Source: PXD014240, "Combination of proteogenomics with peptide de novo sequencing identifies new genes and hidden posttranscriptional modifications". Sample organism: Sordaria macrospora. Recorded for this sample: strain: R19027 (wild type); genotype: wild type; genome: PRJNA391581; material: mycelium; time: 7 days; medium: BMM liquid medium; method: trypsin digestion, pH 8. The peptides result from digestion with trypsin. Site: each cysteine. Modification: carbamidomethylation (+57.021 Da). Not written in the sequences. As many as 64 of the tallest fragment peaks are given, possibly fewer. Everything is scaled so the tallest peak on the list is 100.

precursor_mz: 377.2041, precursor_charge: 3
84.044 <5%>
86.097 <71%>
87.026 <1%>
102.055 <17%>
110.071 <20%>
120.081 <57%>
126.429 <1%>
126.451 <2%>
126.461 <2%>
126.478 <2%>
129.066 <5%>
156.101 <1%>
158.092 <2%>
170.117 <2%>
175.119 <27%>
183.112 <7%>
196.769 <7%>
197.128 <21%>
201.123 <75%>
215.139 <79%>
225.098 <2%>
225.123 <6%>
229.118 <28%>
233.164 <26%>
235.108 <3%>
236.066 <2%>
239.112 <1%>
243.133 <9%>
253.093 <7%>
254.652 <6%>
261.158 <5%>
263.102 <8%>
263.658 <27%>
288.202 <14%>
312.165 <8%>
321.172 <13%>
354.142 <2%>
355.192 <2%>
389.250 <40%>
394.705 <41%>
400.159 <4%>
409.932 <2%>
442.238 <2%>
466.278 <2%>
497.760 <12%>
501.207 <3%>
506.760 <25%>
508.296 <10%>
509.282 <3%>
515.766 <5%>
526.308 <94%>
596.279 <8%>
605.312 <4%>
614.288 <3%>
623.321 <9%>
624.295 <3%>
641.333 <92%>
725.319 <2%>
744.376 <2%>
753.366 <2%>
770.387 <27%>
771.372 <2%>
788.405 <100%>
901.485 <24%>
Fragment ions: 84.044 is imm E-H2O; 86.097 is imm L/I; 102.055 is imm E; 110.071 is imm H; 120.081 is imm F; 158.092 is y1-NH3; 175.119 is y1; 197.128 is internal-TI-H2O; 201.123 is a2; 215.139 is internal-TI; 225.098 is internal-DH-CO; 225.123 is internal-EI-H2O; 229.118 is b2; 233.164 is internal-IF-CO; 235.108 is internal-FD-CO; 239.112 is internal-HT; 243.133 is internal-EI; 253.093 is internal-DH; 254.652 is y4-H2O++; 261.158 is internal-IF; 263.102 is internal-FD; 263.658 is y4++; 288.202 is y2; 312.165 is y5-H2O++; 321.172 is y5++; 354.142 is internal-DHT; 389.250 is y3; 394.705 is y6++; 400.159 is internal-FDH; 442.238 is y7-H2O++; 501.207 is internal-FDHT; 506.760 is y8-H2O++; 508.296 is y4-H2O; 509.282 is y4-NH3; 515.766 is y8++; 526.308 is y4; 623.321 is y5-H2O; 641.333 is y5; 770.387 is y6-H2O; 771.372 is y6-NH3; 788.405 is y6; 901.485 is y7
Ranked matches:
1. VEIFDHTIR, 99%
PTMs: none; Monoisotopic mass: 1128.5928 Da; Mass error: -2.0 ppm; Intensity explained: 93%; Cleavages seen: 8 of 8; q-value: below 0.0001; Species: Sordaria macrospora; Precursor neutral mass: 1128.590 Da